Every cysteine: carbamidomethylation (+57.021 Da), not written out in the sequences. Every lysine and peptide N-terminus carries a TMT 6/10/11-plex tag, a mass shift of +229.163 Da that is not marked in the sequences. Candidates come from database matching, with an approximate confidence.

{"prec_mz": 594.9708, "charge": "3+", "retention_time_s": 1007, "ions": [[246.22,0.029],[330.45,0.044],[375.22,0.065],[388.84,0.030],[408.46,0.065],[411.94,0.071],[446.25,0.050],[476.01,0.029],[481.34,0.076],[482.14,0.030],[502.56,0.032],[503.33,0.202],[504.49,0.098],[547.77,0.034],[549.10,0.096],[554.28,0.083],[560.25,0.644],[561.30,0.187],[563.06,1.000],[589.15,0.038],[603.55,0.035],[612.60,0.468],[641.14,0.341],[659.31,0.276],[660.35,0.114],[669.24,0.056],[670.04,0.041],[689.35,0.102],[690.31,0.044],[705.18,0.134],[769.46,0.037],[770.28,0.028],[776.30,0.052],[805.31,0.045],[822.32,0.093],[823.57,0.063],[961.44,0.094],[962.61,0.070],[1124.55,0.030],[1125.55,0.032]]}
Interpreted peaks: 246.22 [y2 +AR], 375.22 [y3 +E], 446.25 [y4 +A], 560.25 [y6 +GG], 659.31 [y7 +V], 330.45 [y7++], 822.32 [y8 +Y], 411.94 [y8++], 476.01 [y9++ +Q], 547.77 [y11++ +SG], 689.35 [b4], 776.30 [b5 +S], 961.44 [b7 +GQ], 481.34 [b7++], 1124.55 [b8 +Y], 563.06 [b8++], 612.60 [b9++ +V], 669.24 [b11++ +GG], 705.18 [b12++ +A], 769.46 [b13++ +E], 503.33 [b3 or y5], 554.28 [b8-H2O++ or b8-NH3++], 641.14 [b10++ or y12++], 589.15 [precursor-H2O+++], 561.30 [y6 iso1], 660.35 [y7 iso1], 690.31 [b4 iso1], 962.61 [b7 iso1]
Peptide call: ATTWSGQYVGGAEAR
Conf.: secure
Modifications: only the fixed ones; Elemental formula: C75[13C]4H120N21[15N]O25; Calculated monoisotopic mass: 1781.8900 Da; Share of listed intensity explained: 88%; Backbone bonds with an ion: 9 of 14; Protein: Streptavidin (P22629); Location: 113-127; Organism: Streptomyces avidinii

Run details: The sample material stems from Homo sapiens. The sample: material: cells (streptavidin-enriched proximity-labeled proteins); genotype: doxycycline-inducible AT1R-APEX overexpression; extract: biotin-streptavidin enrichment; method: TMT multiplexed labeling, Orbitrap. Protease for the digest: trypsin. The method of fragmentation was CID. Fragment masses are of low resolution, good to about 0.5 m/z.